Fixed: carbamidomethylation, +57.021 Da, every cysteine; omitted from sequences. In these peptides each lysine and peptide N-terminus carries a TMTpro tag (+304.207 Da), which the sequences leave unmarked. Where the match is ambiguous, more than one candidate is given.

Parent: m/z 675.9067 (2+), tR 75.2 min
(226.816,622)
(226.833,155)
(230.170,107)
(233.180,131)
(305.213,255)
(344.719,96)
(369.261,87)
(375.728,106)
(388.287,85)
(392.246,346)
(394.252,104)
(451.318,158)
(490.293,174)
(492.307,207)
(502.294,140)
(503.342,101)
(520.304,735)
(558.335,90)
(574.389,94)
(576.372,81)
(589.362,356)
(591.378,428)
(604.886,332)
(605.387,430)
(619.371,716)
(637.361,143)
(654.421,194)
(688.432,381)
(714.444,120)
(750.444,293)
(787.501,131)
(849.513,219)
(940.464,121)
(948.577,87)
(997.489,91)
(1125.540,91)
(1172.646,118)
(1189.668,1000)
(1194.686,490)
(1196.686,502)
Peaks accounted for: 502.294 [y4]; 714.444 [y6 +LV]; 637.361 [b4]; 750.444 [b5 +L]; 849.513 [b6 +V]; 948.577 [b7 +V]; 305.213 [intact tag]
Possible peptides:
1. GFGALVVVER (prob. 90%)
Modifications: only the fixed ones | Calculated monoisotopic mass: 1349.7992 Da | Bond coverage: 4 of 9 | Order not fixed by the main ion series: G1-A4, V8-R10

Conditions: Sampled organism(s): Bdellovibrio bacteriovorus HD100. The sample: strain: HD100 and K-12 MG1655; material: cell pellet; genotype: wild type; medium: Ca/HEPES buffer. Proteins were subjected to digestion with trypsin. MS used: Orbitrap Fusion Lumos.